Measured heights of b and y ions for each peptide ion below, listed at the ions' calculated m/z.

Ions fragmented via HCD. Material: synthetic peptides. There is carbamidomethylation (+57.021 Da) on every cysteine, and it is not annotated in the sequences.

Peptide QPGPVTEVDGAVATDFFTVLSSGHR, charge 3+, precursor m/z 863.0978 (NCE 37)
mass=856.46, height=1.00 y8
mass=656.35, height=0.88 y6
mass=543.26, height=0.81 y5
mass=1003.53, height=0.70 y9
mass=755.42, height=0.67 y7
mass=1051.51, height=0.57 b11
mass=175.12, height=0.54 y1
mass=1150.60, height=0.48 y10
mass=1366.68, height=0.38 y12
mass=1265.63, height=0.36 y11
mass=1437.71, height=0.31 y13
mass=980.47, height=0.28 b10
mass=456.23, height=0.24 y4
mass=479.26, height=0.11 b5
mass=808.42, height=0.11 b8
mass=709.35, height=0.09 b7
mass=428.74, height=0.08 y8^2+
mass=226.12, height=0.07 b2

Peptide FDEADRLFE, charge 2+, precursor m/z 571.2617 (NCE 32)
mass=879.42, height=1.00 y7
mass=994.46, height=0.74 b8
mass=750.38, height=0.58 y6
mass=263.10, height=0.56 b2
mass=148.06, height=0.36 y1
mass=679.34, height=0.23 y5
mass=847.39, height=0.20 b7
mass=564.31, height=0.19 y4
mass=295.13, height=0.14 y2
mass=734.31, height=0.13 b6
mass=392.15, height=0.10 b3

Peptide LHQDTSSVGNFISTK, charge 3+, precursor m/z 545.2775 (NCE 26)
mass=766.41, height=1.00 y7
mass=769.35, height=0.28 b7
mass=335.19, height=0.19 y3
mass=709.39, height=0.19 y6
mass=448.28, height=0.15 y4
mass=865.48, height=0.11 y8
mass=952.51, height=0.08 y9
mass=433.24, height=0.07 y8^2+
mass=682.32, height=0.07 b6
mass=251.15, height=0.05 b2
mass=868.42, height=0.05 b8
mass=248.16, height=0.04 y2
mass=593.78, height=0.04 b11^2+
mass=147.11, height=0.03 y1
mass=385.18, height=0.03 b7^2+
mass=494.24, height=0.03 b4
mass=925.44, height=0.03 b9
mass=1039.48, height=0.03 b10
mass=298.15, height=0.02 b5^2+
mass=298.18, height=0.02 y5^2+
mass=355.20, height=0.02 y6^2+
mass=379.21, height=0.02 b3
mass=383.71, height=0.02 y7^2+
mass=463.22, height=0.02 b9^2+
mass=434.71, height=0.01 b8^2+
mass=476.76, height=0.01 y9^2+
mass=520.24, height=0.01 b10^2+
mass=1186.55, height=0.01 b11

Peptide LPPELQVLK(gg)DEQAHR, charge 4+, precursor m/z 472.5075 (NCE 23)
mass=559.63, height=1.00 y13^3+
mass=591.98, height=0.27 y14^3+
mass=555.79, height=0.19 y8^2+
mass=605.32, height=0.16 y9^2+
mass=211.14, height=0.10 b2
mass=499.24, height=0.10 y7^2+
mass=678.38, height=0.06 b6
mass=437.24, height=0.04 b4
mass=550.32, height=0.04 b5
mass=725.89, height=0.04 y11^2+
mass=370.86, height=0.03 y8^3+
mass=669.35, height=0.03 y10^2+
mass=777.45, height=0.03 b7
mass=383.21, height=0.02 y3
mass=403.88, height=0.02 y9^3+
mass=755.34, height=0.02 y6
mass=790.41, height=0.02 y12^2+
mass=175.12, height=0.01 y1
mass=312.18, height=0.01 y2
mass=320.66, height=0.01 y5^2+

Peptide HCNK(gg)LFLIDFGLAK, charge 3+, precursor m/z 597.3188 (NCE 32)
mass=763.43, height=1.00 y7
mass=650.35, height=0.78 y6
mass=876.52, height=0.67 y8
mass=535.32, height=0.52 y5
mass=1023.59, height=0.46 y9
mass=767.36, height=0.40 b5
mass=654.28, height=0.33 b4
mass=914.43, height=0.25 b6
mass=388.26, height=0.22 y4
mass=298.10, height=0.18 b2
mass=218.15, height=0.17 y2
mass=384.18, height=0.15 b5^2+
mass=457.72, height=0.13 b6^2+
mass=1027.51, height=0.11 b7
mass=327.64, height=0.10 b4^2+
mass=514.26, height=0.09 b7^2+
mass=147.11, height=0.08 y1
mass=331.23, height=0.08 y3
mass=412.14, height=0.07 b3
mass=1136.67, height=0.04 y10
mass=382.22, height=0.02 y7^2+

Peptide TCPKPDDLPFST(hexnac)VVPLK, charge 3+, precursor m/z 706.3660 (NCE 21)
mass=927.42, height=1.00 b8
mass=357.25, height=0.68 y3
mass=595.84, height=0.62 y9^2+
mass=464.22, height=0.47 b8^2+
mass=512.74, height=0.45 b9^2+
mass=262.09, height=0.41 b2
mass=928.51, height=0.38 y15^2+
mass=456.32, height=0.32 y4
mass=586.28, height=0.24 b10^2+
mass=814.34, height=0.22 b7
mass=629.79, height=0.15 b11^2+
mass=946.55, height=0.13 y7
mass=1190.67, height=0.12 y9
mass=555.39, height=0.10 y5
mass=1093.61, height=0.10 y8
mass=147.11, height=0.07 y1
mass=407.67, height=0.03 b7^2+
mass=699.31, height=0.03 b6

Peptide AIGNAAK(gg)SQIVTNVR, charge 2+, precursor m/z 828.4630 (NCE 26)
mass=916.52, height=1.00 y8
mass=489.28, height=0.78 y4
mass=588.35, height=0.58 y5
mass=740.40, height=0.40 b7
mass=1158.66, height=0.33 y9
mass=741.41, height=0.31 b14^2+
mass=1229.70, height=0.29 y10
mass=701.43, height=0.26 y6
mass=388.23, height=0.24 y3
mass=175.12, height=0.22 y1
mass=427.23, height=0.22 b5
mass=274.19, height=0.15 y2
mass=356.19, height=0.15 b4
mass=185.13, height=0.14 b2
mass=1167.65, height=0.12 b11
mass=736.40, height=0.11 y13^2+
mass=498.27, height=0.09 b6
mass=827.44, height=0.09 b8
mass=1068.58, height=0.08 b10
mass=650.87, height=0.07 y11^2+

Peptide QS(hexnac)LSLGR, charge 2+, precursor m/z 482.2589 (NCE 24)
mass=232.14, height=1.00 y2
mass=432.26, height=0.93 y4
mass=345.22, height=0.72 y3
mass=545.34, height=0.57 y5
mass=273.17, height=0.10 y5^2+
mass=175.12, height=0.08 y1